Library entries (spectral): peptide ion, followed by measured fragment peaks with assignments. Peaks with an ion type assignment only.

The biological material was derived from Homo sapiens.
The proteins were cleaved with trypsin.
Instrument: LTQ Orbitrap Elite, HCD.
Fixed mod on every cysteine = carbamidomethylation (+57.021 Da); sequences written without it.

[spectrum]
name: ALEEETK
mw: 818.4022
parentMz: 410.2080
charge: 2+
#M/Z  Abund  label
129.102  0.095  y1-H2O
130.086  0.041  y1-NH3
147.113  0.109  y1
157.133  1.000  a2
185.128  0.243  b2
203.103  0.072  internal-ET-CO
213.086  0.037  internal-ET-H2O
215.138  0.068  internal-LE-CO
230.150  0.039  y2-H2O
231.098  0.070  internal-ET
241.082  0.081  internal-EE-H2O
243.134  0.046  internal-LE
248.160  0.252  y2
259.092  0.057  internal-EE
314.171  0.011  b3
359.193  0.070  y3-H2O
370.124  0.047  internal-EEE-H2O
374.691  0.040  y6 2+
377.202  0.077  y3
388.136  0.041  internal-EEE
488.237  0.055  y4-H2O
506.245  0.137  y4
617.277  0.274  y5-H2O
635.288  0.673  y5
748.374  0.127  y6
Assignment confidence: high